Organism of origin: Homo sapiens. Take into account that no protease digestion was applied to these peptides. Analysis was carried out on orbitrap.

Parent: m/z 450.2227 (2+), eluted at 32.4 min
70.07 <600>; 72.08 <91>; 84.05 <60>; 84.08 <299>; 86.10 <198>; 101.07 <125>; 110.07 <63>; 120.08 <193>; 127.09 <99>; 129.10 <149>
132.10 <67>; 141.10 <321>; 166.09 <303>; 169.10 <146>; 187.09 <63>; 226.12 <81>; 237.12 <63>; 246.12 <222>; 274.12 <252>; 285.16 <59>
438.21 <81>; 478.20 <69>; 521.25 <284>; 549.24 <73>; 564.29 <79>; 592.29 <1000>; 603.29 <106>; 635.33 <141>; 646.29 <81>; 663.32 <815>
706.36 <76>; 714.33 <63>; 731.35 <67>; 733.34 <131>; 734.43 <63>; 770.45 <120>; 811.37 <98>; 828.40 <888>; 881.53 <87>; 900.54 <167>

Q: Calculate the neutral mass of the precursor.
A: The value is 898.431 Da, the product of (m/z − 1.00728) and 2.

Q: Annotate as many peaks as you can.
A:
592.29	b6
828.40	y8
663.32	b7
70.07	imm(P)
141.10	a2
166.09	y1
521.25	int(PQSAH)
120.08	imm(F)
169.10	b2
635.33	a7
101.07	imm(Q)
603.29	y6
811.37	y8-17
646.29	b7-17
226.12	int(PQ)
564.29	a6
731.35	y7
110.07	imm(H)
237.12	y2
714.33	y7-17
84.05	imm(Q-17)

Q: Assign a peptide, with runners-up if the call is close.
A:
1. APQSAHAAF: highly likely

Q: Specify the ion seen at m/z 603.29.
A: The signal at m/z 603.29 is annotated y6: the last 6 residues (SAHAAF), charge 1+.

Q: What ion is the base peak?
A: Peak at m/z 592.29, assigned b6: the first 6 residues (APQSAH), charge 1+.

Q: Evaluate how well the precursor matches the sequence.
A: Taking 450.2221 as the calculated m/z, the error equals +1.3 ppm.

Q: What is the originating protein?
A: Sphingosine-1-phosphate lyase 1 (SGPL1, O95470), residues 237 to 245.